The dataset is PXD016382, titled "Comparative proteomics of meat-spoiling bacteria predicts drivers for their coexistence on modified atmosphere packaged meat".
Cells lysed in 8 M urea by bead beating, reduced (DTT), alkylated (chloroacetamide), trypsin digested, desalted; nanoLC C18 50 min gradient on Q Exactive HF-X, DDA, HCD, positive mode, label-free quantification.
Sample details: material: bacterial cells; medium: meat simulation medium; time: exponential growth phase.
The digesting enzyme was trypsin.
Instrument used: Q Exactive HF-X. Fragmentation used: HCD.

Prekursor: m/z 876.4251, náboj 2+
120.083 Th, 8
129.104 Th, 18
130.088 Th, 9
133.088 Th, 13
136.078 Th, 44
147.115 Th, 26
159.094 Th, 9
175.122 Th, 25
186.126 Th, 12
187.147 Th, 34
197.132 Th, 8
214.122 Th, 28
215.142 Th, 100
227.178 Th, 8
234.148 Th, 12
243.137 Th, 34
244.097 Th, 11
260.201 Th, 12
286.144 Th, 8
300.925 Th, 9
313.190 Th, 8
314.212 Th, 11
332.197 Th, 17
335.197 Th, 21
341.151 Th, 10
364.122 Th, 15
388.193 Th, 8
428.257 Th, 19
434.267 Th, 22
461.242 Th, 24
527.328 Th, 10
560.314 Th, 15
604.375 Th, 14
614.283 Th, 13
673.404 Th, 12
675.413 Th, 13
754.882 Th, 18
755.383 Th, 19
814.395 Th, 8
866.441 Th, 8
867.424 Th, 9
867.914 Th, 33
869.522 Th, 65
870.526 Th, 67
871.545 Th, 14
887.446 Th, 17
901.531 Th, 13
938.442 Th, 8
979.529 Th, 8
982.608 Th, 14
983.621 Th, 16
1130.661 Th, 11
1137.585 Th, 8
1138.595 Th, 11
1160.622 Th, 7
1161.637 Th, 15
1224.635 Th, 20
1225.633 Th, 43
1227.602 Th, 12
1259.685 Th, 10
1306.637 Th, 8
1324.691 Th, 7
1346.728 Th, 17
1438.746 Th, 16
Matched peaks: 175.122: y1 +R | 938.442: y7 | 754.882: y11++ | 244.097: b2 +NE | 814.395: b6 | 867.424: precursor-H2O++ | 867.914: precursor-NH3++ | 120.083: imm. F | 159.094: imm. W | 755.383: y11++ isotope
Likeliest peptide: NEWLRDEEQVFMR
Posterior probability: 0.90
Also possible: -
PTMs: none
Share of listed intensity explained: 13%
Protein match: D-alanine--D-alanine ligase (ddl, A0AAW9JSS1)
Position in protein: 155-167
Probably mixed in: TLVNVSDSM[Oxidation]IAGIVTSK, charge 2, m/z 875.98; its peaks: 147.115: y1 | 215.142: b2 | 234.148: y2 | 314.212: b3 | 335.197: y3 | 428.257: b4 | 434.267: y4 | 527.328: b5 | 604.375: y6 | 675.413: y7 | 1224.635: y12